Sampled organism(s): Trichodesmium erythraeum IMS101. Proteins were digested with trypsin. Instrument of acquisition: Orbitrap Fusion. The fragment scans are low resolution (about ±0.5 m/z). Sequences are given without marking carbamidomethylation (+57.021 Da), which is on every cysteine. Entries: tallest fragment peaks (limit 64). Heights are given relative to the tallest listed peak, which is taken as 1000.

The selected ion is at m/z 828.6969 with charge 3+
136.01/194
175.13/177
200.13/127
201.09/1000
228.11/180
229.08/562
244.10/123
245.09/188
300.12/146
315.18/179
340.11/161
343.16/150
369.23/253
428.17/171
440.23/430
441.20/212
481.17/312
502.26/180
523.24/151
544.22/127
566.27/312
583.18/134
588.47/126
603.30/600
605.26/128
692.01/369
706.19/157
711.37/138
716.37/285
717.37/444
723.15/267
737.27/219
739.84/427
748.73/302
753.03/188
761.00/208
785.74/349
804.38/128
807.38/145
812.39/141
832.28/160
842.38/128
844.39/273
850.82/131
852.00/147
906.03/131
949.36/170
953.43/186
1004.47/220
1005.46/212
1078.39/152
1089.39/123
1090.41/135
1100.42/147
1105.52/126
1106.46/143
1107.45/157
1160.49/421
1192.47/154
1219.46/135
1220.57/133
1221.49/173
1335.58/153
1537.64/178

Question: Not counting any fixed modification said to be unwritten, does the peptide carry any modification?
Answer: No, none to report.

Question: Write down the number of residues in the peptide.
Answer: It contains 21 residues.

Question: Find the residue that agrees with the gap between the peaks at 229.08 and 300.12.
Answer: Difference 71.04, in line with alanine (A) (residue mass 71.04).

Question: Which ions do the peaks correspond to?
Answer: 175.13 [y(1)]; 369.23 [y(3)]; 440.23 [y(4)]; 603.30 [y(5)]; 716.37 [y(6)]; 844.39 [y(7)]; 1004.47 [y(8)]; 1105.52 [y(9)]; 1219.46 [y(10)]; 850.82 [y(14)++]; 229.08 [b(2)]; 300.12 [b(3)]; 906.03 [y(15)-H2O++]; 201.09 [a(2)]; 136.01 [Y immonium]

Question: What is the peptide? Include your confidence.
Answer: DLAENIEYSDDNTCQLYAGHR
Estimated confidence: 0.99

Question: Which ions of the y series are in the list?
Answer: y1, y3, y4, y5, y6, y7, y8, y9, y10 and y14.

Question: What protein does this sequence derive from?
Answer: Uncharacterized protein (Tery_3997, Q10XK4), residues 46 to 66.